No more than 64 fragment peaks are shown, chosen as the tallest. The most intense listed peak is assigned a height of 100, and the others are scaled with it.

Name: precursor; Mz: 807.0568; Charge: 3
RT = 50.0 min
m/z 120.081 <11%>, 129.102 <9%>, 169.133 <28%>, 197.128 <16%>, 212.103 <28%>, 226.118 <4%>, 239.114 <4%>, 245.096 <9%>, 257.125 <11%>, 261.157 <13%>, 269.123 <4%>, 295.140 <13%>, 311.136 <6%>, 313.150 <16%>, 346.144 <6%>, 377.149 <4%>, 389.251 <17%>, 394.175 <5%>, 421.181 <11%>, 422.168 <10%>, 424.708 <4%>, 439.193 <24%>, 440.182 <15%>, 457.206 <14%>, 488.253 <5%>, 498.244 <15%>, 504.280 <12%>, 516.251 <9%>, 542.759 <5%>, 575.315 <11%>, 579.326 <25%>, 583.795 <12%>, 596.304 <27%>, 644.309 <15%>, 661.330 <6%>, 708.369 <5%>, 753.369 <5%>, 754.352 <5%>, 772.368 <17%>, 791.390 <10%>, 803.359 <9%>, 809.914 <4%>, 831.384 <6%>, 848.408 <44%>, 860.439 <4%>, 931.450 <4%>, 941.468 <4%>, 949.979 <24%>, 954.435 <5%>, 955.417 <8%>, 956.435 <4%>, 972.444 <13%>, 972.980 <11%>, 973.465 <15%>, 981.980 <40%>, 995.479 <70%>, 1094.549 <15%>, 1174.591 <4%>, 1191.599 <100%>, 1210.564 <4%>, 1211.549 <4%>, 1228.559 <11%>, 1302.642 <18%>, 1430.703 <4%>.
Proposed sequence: SGPNTPM(ox)TGIQQPVFGSEADKNK, very strong
Cleavages seen: 11 of 22
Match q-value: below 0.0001
Taxon: Solanum lycopersicum
Marked peaks: 261.157 is y2, 389.251 is y3, 504.280 is y4, 575.315 is y5, 791.390 is y7, 848.408 is y8, 424.708 is y8++, 995.479 is y9, 498.244 is y9++, 1094.549 is y10, 1191.599 is y11, 596.304 is y11++, 981.980 is y18++, 457.206 is b5, 972.444 is b10, 1228.559 is b12, 129.102 is y1-H2O, 831.384 is y8-NH3, 1302.642 is y12-NH3, 1430.703 is y13-NH3, 949.979 is y18-CH4SO++, 972.980 is y18-H2O++, 973.465 is y18-NH3++, 439.193 is b5-H2O, 440.182 is b5-NH3, 954.435 is b10-H2O, 955.417 is b10-NH3, 1210.564 is b12-H2O, 1211.549 is b12-NH3, 169.133 is int. PV-CO, 197.128 is int. PV, 212.103 is int. PN, 226.118 is int. QP, 245.096 is int. PM(ox), 257.125 is int. QQ, 269.123 is int. GPN, 295.140 is int. PNT-H2O, 313.150 is int. PNT, 346.144 is int. TPM(ox), 488.253 is int. PVFGS, 516.251 is int. PM(ox)TGI, 644.309 is int. PM(ox)TGIQ, 120.081 is imm. F

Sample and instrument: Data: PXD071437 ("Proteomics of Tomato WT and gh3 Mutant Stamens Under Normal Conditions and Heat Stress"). Organism: Solanum lycopersicum. The digest was prepared with trypsin. Instrument | Q Exactive.